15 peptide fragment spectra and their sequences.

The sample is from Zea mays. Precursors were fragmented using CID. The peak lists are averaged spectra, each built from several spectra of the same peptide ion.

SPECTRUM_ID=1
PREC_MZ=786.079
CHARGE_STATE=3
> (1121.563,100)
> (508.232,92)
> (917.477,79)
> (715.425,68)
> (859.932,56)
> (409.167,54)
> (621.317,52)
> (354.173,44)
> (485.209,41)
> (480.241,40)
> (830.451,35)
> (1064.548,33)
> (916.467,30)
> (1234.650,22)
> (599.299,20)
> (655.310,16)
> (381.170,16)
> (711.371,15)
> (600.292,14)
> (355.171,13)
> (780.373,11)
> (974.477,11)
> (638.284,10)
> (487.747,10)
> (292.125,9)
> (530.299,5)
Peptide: QPAEVIPQQMIGFSDPAVSTLK
Probability correct: 0.90
Chemical formula: C105H170N26O33S | Explained intensity: 84% | Bond coverage: 8 of 21
Peaks accounted for: y7 (715.43); y8 (830.45); y9 (917.48); y10 (1064.55); y11 (1121.56); y12 (1234.65); y16^2+ (859.93); y17^2+ (916.47); b4-17 (409.17); b5-17 (508.23); b6-17 (621.32); b9-17 (974.48); internal GFS (292.13); internal PQQ (354.17); internal PQQM (485.21); internal PQQMIG (655.31); internal PQQ isotope (355.17)

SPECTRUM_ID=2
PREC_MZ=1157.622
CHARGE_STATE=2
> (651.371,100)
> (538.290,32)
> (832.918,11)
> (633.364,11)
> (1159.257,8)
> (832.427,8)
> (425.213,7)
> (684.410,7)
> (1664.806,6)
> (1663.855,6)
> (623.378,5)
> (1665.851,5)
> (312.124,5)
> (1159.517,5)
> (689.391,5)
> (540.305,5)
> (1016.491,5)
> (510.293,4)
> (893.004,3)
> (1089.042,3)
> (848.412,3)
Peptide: SHSLLIPPAPLTAC[+57.0215]GDWPLLR
Probability correct: 0.90
Chemical formula: C106H168N28O28S | Explained intensity: 82% | Bond coverage: 6 of 20
Peaks accounted for: y5 (684.41); y8 (1016.49); y15 (1663.86); y15^2+ (832.43); b3 (312.12); b4 (425.21); b5 (538.29); b6 (651.37); b6-18 (633.36); a5 (510.29); a6 (623.38); y15^2+ isotope (832.92)

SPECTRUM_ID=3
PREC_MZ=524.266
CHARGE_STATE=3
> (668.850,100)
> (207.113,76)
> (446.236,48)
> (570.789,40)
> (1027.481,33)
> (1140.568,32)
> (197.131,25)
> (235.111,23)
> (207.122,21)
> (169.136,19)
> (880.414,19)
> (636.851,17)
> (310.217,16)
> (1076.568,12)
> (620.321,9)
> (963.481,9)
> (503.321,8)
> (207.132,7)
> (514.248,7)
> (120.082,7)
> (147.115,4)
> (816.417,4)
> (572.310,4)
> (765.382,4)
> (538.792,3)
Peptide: SFPVLFDM[+15.9949]DKVEK
Probability correct: 0.99
Chemical formula: C72H111N15O22S | Explained intensity: 95% | Bond coverage: 8 of 12
Peaks accounted for: y1 (147.12); y4 (503.32); y6 (765.38); y7 (880.41); y8 (1027.48); y8^2+ (514.25); y9 (1140.57); y9^2+ (570.79); y10^2+ (620.32); y11^2+ (668.85); y11^3+ (446.24); b2 (235.11); y7-64 (816.42); y8-64 (963.48); y9-64 (1076.57); y9-64^2+ (538.79); y11-64^2+ (636.85); a2 (207.11); internal PV-28 (169.14); internal PV (197.13); internal PVL (310.22); internal PVLFD (572.31); imm(F) (120.08)

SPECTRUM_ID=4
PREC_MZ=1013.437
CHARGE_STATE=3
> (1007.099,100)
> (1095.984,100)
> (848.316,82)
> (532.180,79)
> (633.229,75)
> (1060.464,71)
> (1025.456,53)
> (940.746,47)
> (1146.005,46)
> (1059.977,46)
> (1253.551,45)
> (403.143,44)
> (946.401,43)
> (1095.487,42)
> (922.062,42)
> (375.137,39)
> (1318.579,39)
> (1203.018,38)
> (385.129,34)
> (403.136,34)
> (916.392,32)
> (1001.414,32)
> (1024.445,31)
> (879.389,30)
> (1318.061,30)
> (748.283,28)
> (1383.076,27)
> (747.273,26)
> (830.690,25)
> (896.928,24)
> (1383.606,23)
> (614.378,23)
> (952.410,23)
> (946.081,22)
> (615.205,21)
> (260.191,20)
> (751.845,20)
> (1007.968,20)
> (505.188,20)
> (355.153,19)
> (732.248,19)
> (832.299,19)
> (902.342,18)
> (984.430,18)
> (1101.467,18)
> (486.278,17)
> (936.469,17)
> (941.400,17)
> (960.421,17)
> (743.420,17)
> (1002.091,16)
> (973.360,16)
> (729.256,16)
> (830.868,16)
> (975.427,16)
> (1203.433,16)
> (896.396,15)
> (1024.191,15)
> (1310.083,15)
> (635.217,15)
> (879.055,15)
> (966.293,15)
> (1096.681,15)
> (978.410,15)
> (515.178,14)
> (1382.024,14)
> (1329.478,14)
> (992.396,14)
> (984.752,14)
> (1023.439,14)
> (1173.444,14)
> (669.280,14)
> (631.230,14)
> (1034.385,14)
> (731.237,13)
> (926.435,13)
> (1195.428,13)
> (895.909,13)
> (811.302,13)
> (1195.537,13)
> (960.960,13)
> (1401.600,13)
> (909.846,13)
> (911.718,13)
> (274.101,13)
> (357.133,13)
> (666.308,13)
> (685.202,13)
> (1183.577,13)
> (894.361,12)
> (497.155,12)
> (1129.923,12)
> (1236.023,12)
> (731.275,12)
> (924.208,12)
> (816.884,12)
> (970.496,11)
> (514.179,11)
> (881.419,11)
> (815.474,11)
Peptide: SDAEETN[+0.9840]TAAEEASETAEEEEAEKPEIK
Probability correct: 0.90
Chemical formula: C122H192N30O60 | Explained intensity: 41% | Bond coverage: 15 of 27
Peaks accounted for: y2 (260.19); y4 (486.28); y5 (614.38); y6 (743.42); y12 (1401.60); y13^2+ (751.85); y18^2+ (1024.45); y19^2+ (1059.98); y20^2+ (1095.49); y21^2+ (1146.01); y24^2+ (1318.58); y25^2+ (1383.08); y26^3+ (946.08); b3 (274.10); b4 (403.14); b5 (532.18); b6 (633.23); b7 (748.28); y8-17 (926.44); y10-18 (1183.58); y12-18 (1383.61); y24-17^2+ (1310.08); b4-18 (385.13); b5-18 (514.18); b6-18 (615.21); b7-17 (731.24); b8-17 (832.30); b9-18 (902.34); b10-18 (973.36); y26^3+ isotope (946.40); y19^2+ isotope (1060.46); y20^2+ isotope (1095.98)

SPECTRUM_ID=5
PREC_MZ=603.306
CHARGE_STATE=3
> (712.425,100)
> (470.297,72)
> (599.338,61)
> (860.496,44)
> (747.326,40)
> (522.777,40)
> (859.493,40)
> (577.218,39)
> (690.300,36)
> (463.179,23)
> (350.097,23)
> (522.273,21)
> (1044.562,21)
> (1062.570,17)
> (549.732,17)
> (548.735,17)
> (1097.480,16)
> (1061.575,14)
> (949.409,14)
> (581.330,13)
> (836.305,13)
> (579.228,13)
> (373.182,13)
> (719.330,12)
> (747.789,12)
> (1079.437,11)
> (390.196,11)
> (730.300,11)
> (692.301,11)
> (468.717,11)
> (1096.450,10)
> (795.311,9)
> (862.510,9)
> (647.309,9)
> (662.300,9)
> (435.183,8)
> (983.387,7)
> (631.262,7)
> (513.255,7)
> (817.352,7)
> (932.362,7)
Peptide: SM[+15.9949]DINLGW[+15.9949]FLEPVVR
Probability correct: 0.99
Chemical formula: C82H126N20O24S | Explained intensity: 76% | Bond coverage: 9 of 14
Peaks accounted for: y4 (470.30); y5 (599.34); y6 (712.43); y7 (859.49); y8 (1061.58); b3 (350.10); b4 (463.18); b5 (577.22); b6 (690.30); b7 (747.33); b8 (949.41); b9 (1096.45); y5-18 (581.33); y8-17 (1044.56); y8-18^2+ (522.27); y8-17^2+ (522.78); b7-17 (730.30); b8-17 (932.36); b9-17 (1079.44); a4 (435.18); a6 (662.30); a7 (719.33); internal LGW[+15.9949] (373.18); internal FLE (390.20); y8 isotope (1062.57)

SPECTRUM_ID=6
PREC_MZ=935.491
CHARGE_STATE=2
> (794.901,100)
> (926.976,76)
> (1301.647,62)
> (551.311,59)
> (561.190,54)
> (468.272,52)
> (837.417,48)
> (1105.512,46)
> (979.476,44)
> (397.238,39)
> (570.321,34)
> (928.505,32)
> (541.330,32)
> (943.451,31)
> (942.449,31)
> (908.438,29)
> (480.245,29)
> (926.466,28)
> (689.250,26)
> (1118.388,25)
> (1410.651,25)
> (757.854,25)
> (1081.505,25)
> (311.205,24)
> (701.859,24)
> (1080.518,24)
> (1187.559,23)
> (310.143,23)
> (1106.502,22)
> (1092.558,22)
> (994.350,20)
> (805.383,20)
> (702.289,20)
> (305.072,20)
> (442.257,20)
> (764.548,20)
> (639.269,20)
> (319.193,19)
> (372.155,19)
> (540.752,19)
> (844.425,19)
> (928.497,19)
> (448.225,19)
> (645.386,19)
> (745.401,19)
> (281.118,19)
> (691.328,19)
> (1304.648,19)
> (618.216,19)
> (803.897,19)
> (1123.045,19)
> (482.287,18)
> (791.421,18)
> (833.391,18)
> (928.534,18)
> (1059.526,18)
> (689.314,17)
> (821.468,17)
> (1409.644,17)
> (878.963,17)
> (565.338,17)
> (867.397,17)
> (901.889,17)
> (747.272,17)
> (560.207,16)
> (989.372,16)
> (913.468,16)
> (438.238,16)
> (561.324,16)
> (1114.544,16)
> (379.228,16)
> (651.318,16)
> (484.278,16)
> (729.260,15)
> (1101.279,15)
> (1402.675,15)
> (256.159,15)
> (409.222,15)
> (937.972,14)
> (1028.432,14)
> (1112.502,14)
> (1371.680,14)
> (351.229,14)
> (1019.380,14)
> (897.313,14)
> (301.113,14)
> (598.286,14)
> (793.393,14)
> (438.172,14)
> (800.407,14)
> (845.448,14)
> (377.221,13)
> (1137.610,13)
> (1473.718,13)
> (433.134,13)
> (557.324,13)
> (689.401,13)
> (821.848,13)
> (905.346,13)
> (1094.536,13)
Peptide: PVSLATPVYYADLAAYR
Probability correct: 0.99
Chemical formula: C88H132N20O25 | Explained intensity: 31% | Bond coverage: 8 of 16
Peaks accounted for: y3 (409.22); y4 (480.25); y8 (942.45); y9 (1105.51); y11 (1301.65); y11^2+ (651.32); y12 (1402.68); y12^2+ (701.86); y13 (1473.72); y15^2+ (837.42); b4 (397.24); b5 (468.27); b9 (928.51); y6-17 (691.33); y10-17 (1187.56); b4-18 (379.23); b6-18 (551.31); a3 (256.16); parent-18^2+ (926.47); parent-17^2+ (926.98); y8 isotope (943.45); y9 isotope (1106.50)

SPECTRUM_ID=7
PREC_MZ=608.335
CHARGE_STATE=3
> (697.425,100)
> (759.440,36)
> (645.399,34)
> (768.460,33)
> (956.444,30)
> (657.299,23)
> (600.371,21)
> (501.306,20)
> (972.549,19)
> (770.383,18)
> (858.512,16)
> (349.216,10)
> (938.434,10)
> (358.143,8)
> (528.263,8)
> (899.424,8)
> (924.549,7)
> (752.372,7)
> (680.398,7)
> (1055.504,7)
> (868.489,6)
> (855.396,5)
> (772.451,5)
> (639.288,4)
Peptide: TPSELELEGVAPVVNLR
Probability correct: 0.99
Chemical formula: C80H135N21O27 | Explained intensity: 71% | Bond coverage: 9 of 16
Peaks accounted for: y4 (501.31); y5 (600.37); y6 (697.43); y6^2+ (349.22); y7 (768.46); y9 (924.55); b5 (528.26); b6 (657.30); b7 (770.38); b8 (899.42); b9 (956.44); b10 (1055.50); y6-17 (680.40); b6-18 (639.29); b7-18 (752.37); b9-18 (938.43)

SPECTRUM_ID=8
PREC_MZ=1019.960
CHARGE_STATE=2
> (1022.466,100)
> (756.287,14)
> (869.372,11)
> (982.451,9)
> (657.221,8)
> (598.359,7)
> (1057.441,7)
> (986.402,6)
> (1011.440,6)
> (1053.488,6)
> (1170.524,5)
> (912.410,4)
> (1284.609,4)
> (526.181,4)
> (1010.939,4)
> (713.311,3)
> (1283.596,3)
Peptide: SEGHDMVIIAGSEYGSGSSR
Probability correct: 0.90
Chemical formula: C83H131N25O33S | Explained intensity: 43% | Bond coverage: 7 of 19
Peaks accounted for: y7 (713.31); y10 (986.40); y11 (1057.44); y12 (1170.52); y13 (1283.60); b5 (526.18); b6 (657.22); b7 (756.29); b8 (869.37); b9 (982.45); b10 (1053.49); parent-18^2+ (1010.94); parent-17^2+ (1011.44)

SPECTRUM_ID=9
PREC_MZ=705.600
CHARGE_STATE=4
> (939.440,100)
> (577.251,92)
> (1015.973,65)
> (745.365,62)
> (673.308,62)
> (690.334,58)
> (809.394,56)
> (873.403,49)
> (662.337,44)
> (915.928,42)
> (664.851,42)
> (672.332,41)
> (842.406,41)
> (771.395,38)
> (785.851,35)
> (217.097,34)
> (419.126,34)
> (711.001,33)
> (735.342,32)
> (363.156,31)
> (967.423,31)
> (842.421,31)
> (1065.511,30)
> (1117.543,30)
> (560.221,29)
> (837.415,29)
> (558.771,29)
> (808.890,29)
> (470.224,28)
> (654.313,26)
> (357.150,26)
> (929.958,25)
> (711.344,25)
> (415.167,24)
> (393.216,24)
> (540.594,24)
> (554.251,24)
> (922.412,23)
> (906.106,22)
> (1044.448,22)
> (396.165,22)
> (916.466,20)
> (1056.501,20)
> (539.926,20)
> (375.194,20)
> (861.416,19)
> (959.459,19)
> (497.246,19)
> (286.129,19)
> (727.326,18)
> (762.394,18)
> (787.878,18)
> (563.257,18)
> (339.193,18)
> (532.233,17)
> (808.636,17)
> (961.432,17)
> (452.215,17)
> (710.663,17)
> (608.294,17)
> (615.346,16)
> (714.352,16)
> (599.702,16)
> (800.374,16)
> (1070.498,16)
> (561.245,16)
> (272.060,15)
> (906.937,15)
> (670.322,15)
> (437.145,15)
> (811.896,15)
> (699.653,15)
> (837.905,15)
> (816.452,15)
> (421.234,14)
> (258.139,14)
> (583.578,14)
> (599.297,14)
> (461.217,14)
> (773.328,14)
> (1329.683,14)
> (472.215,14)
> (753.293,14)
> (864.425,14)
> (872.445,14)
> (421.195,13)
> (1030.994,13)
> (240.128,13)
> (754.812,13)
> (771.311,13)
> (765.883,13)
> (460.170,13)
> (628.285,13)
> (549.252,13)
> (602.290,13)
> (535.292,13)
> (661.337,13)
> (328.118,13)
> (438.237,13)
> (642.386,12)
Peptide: QSFDVIVN[+0.9840]GIEQC[+57.0215]IVEAHNNLHPGK
Probability correct: 0.99
Chemical formula: C122H191N35O40S | Explained intensity: 38% | Bond coverage: 12 of 24
Peaks accounted for: y4 (438.24); y8 (916.47); y10^2+ (558.77); y11^2+ (608.29); y12^2+ (664.85); y14^2+ (808.89); y15^2+ (873.40); y16^2+ (929.96); y18^2+ (1015.97); y19^2+ (1065.51); y19^3+ (710.66); b3 (363.16); b5 (577.25); b6 (690.33); b9 (961.43); y7-17 (762.39); y11-18^2+ (599.30); y14-17^2+ (800.37); y15-18^2+ (864.43); b4-18 (460.17); b5-17 (560.22); b6-18 (672.33); b6-17 (673.31); b7-18 (771.40); b10-18 (1056.50); a5 (549.25); a6 (662.34); internal N[+0.9840]GI (286.13); y19^3+ isotope (711.00); y19^3+ 2nd isotope (711.34)

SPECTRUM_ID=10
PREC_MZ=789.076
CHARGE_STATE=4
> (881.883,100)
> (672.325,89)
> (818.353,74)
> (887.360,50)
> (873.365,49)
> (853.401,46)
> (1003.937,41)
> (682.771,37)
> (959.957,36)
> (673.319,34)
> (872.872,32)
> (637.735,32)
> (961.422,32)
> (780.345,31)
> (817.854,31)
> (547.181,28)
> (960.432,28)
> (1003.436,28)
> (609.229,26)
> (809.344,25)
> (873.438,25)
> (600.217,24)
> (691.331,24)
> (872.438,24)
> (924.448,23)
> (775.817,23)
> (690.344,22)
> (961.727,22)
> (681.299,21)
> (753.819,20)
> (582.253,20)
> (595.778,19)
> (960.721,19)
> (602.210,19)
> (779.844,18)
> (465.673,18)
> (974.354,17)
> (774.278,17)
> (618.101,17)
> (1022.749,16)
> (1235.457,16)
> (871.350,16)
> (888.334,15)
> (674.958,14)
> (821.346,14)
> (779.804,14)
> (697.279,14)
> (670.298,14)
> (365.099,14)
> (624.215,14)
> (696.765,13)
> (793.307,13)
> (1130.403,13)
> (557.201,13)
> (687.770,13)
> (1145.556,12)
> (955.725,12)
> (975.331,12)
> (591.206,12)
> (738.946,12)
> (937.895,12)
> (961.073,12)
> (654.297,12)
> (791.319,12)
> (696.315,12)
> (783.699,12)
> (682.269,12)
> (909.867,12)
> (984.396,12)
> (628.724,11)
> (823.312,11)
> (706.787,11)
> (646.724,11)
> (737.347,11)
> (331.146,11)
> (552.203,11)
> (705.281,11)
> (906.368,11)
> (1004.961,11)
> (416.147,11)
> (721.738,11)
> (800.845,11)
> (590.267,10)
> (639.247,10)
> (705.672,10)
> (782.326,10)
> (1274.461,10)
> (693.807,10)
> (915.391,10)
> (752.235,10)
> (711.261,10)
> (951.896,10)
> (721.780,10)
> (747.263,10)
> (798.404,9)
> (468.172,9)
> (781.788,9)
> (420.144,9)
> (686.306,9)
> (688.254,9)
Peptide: SWESHMESSSN[+0.9840]GAQQDNSHEAYTSAQQR
Probability correct: 0.85
Chemical formula: C126H185N41O53S | Explained intensity: 30% | Bond coverage: 12 of 27
Peaks accounted for: y6 (690.34); y7 (853.40); y8 (924.45); y10^2+ (595.78); y12^2+ (696.32); y13^2+ (753.82); y14^2+ (817.85); y15^2+ (881.88); y18^2+ (1003.44); y26^3+ (960.72); y27^3+ (1022.75); b8 (974.35); y6-17 (673.32); y14-17^2+ (809.34); y15-18^2+ (872.87); y15-17^2+ (873.37); b5-18 (609.23); b10-18 (1130.40); b23-17^2+ (1274.46); y18^2+ isotope (1003.94)

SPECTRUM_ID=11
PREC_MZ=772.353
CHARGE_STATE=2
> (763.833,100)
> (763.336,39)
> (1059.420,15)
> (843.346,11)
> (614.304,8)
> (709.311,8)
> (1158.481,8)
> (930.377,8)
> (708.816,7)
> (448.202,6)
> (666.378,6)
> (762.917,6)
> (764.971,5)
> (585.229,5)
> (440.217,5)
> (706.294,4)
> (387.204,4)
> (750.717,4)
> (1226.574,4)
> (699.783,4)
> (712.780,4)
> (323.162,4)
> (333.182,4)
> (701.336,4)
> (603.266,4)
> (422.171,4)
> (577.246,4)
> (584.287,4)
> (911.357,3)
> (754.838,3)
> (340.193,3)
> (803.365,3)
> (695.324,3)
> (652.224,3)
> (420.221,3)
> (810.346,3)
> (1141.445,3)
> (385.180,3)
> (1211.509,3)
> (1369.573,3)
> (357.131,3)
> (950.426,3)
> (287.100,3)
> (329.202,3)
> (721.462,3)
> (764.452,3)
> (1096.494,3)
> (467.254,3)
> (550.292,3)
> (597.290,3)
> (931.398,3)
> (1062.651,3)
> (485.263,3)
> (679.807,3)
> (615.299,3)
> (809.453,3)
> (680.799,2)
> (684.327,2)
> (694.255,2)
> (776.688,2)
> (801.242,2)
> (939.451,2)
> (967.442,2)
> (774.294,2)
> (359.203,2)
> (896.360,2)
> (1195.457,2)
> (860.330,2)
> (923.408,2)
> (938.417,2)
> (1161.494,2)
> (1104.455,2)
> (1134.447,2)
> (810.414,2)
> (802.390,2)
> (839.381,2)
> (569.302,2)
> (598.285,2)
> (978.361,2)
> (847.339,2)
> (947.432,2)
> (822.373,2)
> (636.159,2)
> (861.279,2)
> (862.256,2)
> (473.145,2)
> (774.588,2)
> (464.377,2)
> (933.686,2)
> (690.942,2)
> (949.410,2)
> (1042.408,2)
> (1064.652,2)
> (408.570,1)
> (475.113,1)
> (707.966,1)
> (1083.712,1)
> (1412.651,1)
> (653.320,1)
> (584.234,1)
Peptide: QGSIVESHEEDASR
Probability correct: 0.99
Chemical formula: C61H98N20O27 | Explained intensity: 57% | Bond coverage: 10 of 13
Peaks accounted for: y3 (333.18); y4 (448.20); y5 (577.25); y6 (706.29); y7 (843.35); y7^2+ (422.17); y8 (930.38); y9 (1059.42); y10 (1158.48); y12^2+ (679.81); b5 (485.26); b6 (614.30); b7 (701.34); b9 (967.44); b10 (1096.49); b11 (1211.51); b13 (1369.57); y9-17 (1042.41); y10-17 (1141.45); y13-17^2+ (699.78); b5-18 (467.25); b6-17 (597.29); b7-17 (684.33); b9-18 (949.41); b9-17 (950.43); a9 (939.45); parent-18^2+ (763.34); parent-17^2+ (763.83); b6-17 isotope (598.29); b6 isotope (615.30)

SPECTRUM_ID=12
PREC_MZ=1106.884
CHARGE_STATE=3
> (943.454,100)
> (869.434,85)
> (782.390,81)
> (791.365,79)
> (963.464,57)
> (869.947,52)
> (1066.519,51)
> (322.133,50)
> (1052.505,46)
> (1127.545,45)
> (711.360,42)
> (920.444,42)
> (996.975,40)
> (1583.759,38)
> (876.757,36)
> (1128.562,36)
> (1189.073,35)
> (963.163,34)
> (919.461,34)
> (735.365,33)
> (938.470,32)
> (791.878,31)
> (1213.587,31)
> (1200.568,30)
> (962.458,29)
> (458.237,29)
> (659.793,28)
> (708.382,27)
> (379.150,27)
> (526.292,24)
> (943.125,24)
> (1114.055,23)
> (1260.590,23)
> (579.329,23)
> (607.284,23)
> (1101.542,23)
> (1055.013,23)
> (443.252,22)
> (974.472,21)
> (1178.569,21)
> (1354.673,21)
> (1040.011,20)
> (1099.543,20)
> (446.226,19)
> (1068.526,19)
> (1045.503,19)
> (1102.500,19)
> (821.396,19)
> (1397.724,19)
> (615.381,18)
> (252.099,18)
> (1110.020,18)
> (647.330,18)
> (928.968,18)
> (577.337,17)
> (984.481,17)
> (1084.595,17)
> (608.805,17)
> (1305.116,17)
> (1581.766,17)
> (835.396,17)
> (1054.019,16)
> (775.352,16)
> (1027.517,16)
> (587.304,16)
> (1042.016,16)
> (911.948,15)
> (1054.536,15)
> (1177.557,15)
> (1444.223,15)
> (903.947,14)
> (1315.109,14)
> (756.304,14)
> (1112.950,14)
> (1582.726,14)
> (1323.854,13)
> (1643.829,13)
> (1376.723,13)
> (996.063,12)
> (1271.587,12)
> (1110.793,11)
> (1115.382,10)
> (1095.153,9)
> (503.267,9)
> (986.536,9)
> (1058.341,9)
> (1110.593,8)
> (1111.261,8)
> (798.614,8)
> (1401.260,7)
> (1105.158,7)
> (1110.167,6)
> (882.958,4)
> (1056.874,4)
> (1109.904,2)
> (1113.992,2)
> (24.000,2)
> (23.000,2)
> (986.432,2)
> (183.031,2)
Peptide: SYALGLSC[+57.0215]IHIHNDPTAAALFFHAWAAAHR
Probability correct: 0.90
Chemical formula: C152H220N44O39S | Explained intensity: 35% | Bond coverage: 12 of 29
Peaks accounted for: y6 (711.36); y7 (782.39); y8 (919.46); y9 (1066.52); y10 (1213.59); y10^2+ (607.28); y12 (1397.72); y16^2+ (869.43); y19^2+ (1052.51); y21^2+ (1177.56); b3 (322.13); b10 (1102.50); b14 (1581.77); b14^2+ (791.37); b19^2+ (996.98); b22^2+ (1200.57); y23-18^2+ (1305.12); b6-18 (587.30); b23-17^2+ (1260.59); b14^2+ isotope (791.88); y16^2+ isotope (869.95)

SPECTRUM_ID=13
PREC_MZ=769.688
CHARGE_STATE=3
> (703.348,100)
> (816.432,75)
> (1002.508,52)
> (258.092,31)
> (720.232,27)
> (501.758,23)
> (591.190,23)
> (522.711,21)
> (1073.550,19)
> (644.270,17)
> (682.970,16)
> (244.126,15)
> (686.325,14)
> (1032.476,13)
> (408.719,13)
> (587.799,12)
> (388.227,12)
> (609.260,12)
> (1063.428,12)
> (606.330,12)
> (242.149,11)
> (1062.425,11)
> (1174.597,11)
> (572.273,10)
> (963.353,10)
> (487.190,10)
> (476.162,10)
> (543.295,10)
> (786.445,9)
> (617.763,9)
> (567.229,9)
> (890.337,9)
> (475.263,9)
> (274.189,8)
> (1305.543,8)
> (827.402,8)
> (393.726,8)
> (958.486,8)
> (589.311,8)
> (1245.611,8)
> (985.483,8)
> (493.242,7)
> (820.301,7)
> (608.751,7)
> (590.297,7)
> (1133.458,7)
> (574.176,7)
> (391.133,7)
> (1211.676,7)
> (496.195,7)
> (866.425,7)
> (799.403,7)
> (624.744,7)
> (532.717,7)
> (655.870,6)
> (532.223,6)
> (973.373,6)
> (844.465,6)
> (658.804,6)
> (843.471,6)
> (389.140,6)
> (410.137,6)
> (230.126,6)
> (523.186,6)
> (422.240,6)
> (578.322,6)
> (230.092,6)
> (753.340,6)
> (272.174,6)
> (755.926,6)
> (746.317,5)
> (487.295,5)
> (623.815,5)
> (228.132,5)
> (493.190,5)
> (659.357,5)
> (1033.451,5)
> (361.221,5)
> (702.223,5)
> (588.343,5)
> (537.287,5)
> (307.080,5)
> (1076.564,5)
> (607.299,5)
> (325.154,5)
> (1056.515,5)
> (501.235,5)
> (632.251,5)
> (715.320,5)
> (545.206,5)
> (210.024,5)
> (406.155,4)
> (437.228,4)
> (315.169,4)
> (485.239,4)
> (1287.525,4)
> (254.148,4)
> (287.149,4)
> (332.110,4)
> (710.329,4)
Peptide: SGVPC[+57.0215]MSDEVATAWLNNNSVR
Probability correct: 0.99
Chemical formula: C95H151N29O34S2 | Explained intensity: 56% | Bond coverage: 13 of 20
Peaks accounted for: y2 (274.19); y3 (361.22); y4 (475.26); y5 (589.31); y6 (703.35); y7 (816.43); y7^2+ (408.72); y8 (1002.51); y8^2+ (501.76); y9 (1073.55); y9^2+ (537.29); y10 (1174.60); y10^2+ (587.80); y18^2+ (1032.48); b3 (244.13); b6 (632.25); b9 (963.35); b10 (1062.43); b11 (1133.46); b13 (1305.54); y5-17 (572.27); y6-17 (686.33); y7-17 (799.40); y8-17 (985.48); y8-17^2+ (493.24); y9-17 (1056.52); b13-18 (1287.53); internal LN (228.13); internal PC[+57.0215]-28 (230.09); internal GVP (254.15); internal PC[+57.0215] (258.09); internal SDE (332.11); internal PC[+57.0215]MS (476.16); internal PC[+57.0215]MSD (591.19); internal PC[+57.0215]MSDE (720.23); b10 isotope (1063.43)

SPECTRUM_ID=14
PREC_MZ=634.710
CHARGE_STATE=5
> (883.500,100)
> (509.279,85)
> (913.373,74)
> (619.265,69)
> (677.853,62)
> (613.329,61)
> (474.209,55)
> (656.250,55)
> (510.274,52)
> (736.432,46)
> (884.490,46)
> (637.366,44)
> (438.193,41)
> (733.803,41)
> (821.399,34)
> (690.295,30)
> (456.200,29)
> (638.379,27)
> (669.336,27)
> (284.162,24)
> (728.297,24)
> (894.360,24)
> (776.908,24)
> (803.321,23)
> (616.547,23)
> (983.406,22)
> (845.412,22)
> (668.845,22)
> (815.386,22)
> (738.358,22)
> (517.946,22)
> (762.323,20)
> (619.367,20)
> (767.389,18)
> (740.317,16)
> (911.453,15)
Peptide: TEGSVYAPSFDHGVGDPVENDIFVKPQHK
Probability correct: 0.90
Chemical formula: C142H209N37O46 | Explained intensity: 63% | Bond coverage: 10 of 28
Peaks accounted for: y2 (284.16); y4 (509.28); y5 (637.37); y6 (736.43); y7 (883.50); y10^2+ (613.33); y11^2+ (677.85); y16^2+ (911.45); y22^3+ (821.40); b5 (474.21); y11-18^2+ (668.85); y11-17^2+ (669.34); y13-17^2+ (767.39); b5-18 (456.20); b6-18 (619.27); b7-18 (690.30); y4 isotope (510.27); y5 isotope (638.38); y7 isotope (884.49)

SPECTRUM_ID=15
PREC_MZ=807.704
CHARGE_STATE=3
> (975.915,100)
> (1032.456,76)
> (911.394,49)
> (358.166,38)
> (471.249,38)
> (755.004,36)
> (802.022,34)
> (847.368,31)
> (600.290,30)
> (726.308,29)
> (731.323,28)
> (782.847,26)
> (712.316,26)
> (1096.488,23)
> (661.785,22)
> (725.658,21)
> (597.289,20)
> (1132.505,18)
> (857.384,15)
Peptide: SAAQLEQEIEDMGGHLN[+0.9840]AYTSR
Probability correct: 0.90
Chemical formula: C100H157N29O39S | Explained intensity: 94% | Bond coverage: 11 of 21
Peaks accounted for: y5 (597.29); y6 (712.32); y12^2+ (661.79); y13^2+ (726.31); y14^2+ (782.85); y15^2+ (847.37); y16^2+ (911.39); y17^2+ (975.92); y18^2+ (1032.46); y19^2+ (1096.49); y19^3+ (731.32); y20^3+ (755.00); b4 (358.17); b5 (471.25); b6 (600.29); b8 (857.38); parent-17^3+ (802.02)